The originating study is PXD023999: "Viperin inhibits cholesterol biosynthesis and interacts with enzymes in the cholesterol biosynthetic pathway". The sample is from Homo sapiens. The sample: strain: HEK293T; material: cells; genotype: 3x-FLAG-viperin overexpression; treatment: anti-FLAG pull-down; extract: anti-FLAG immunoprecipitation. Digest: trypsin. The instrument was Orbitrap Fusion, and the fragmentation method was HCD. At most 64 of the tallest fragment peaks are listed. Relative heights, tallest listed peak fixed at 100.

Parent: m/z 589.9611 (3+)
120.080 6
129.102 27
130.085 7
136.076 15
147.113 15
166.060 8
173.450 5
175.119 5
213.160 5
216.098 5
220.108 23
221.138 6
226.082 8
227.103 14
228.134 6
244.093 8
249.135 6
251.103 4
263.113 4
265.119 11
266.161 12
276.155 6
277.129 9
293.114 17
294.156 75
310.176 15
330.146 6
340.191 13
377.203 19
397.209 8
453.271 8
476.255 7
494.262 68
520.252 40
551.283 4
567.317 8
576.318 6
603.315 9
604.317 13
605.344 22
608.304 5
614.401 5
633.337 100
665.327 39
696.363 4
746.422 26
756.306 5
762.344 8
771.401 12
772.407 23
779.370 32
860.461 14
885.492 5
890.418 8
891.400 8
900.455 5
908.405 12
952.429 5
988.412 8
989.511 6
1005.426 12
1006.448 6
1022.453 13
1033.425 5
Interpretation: [Carbamidomethyl]-VHPEIINENGNPSYK
Conf.: likely, 75%
Measured neutral mass: 1766.861 Da
Peak identities:
147.113: y1 +K
310.176: y2 +Y
397.209: y3 +S
494.262: y4 +P
608.304: y5 +N
665.327: y6 +G
779.370: y7 +N
908.405: y8 +E
1022.453: y9 +N
294.156: b2 +[Carbamidomethyl]-VH
520.252: b4 +PE
633.337: b5 +I
746.422: b6 +I
860.461: b7 +N
989.511: b8 +E
130.085: y1-NH3
476.255: y4-H2O
762.344: y7-NH3
1005.426: y9-NH3
129.102: a1
266.161: a2
605.344: a5
216.098: int(NE-CO)
226.082: int(NE-H2O)
227.103: int(PE)
228.134: int(IN)
244.093: int(NE)
251.103: int(SY)
453.271: int(PEII)
567.317: int(PEIIN)
136.076: Y immonium